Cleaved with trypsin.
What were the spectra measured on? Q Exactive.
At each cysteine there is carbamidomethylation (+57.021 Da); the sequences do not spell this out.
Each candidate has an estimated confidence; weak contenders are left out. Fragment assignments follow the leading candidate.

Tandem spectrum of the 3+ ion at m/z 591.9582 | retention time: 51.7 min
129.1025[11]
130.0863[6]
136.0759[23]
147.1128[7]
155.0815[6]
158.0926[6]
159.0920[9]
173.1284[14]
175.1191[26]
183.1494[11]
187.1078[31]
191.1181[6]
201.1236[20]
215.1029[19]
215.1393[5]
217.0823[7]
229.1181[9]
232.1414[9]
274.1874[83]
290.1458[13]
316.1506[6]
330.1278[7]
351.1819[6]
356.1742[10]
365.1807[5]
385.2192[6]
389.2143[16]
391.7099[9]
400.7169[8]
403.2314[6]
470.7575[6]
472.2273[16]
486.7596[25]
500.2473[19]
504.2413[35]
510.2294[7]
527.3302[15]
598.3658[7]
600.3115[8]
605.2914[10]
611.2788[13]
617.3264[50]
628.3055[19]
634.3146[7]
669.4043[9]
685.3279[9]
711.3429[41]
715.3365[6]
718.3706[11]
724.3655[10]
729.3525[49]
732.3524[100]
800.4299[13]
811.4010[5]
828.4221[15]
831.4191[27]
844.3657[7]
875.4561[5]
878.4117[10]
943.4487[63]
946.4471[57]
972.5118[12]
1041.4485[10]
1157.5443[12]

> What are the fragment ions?
y1 +R (175.1191), y2 +V (274.1874), y3 +D (389.2143), y4 +D (504.2413), y5 +I (617.3264), y6 +D (732.3524), y7 +V (831.4191), y8 +D (946.4471), b2 +VE (229.1181), b3 +R (385.2192), b4 +D (500.2473), b6 +GA (628.3055), b7 +T (729.3525), b7^2 (365.1807), b8 +V (828.4221), b9 +D (943.4487), b9^2 (472.2273), b11 +VD (1157.5443), y1-NH3 (158.0926), b6-NH3 (611.2788), b7-H2O (711.3429), b7-H2O^2 (356.1742), b8-NH3 (811.4010), a2 (201.1236), a6 (600.3115), a8 (800.4299), internal VD-CO (187.1078), internal VD (215.1029), internal TVD (316.1506), internal DVD (330.1278)

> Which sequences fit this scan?
VERDGATVDVDIDDVR (0.99)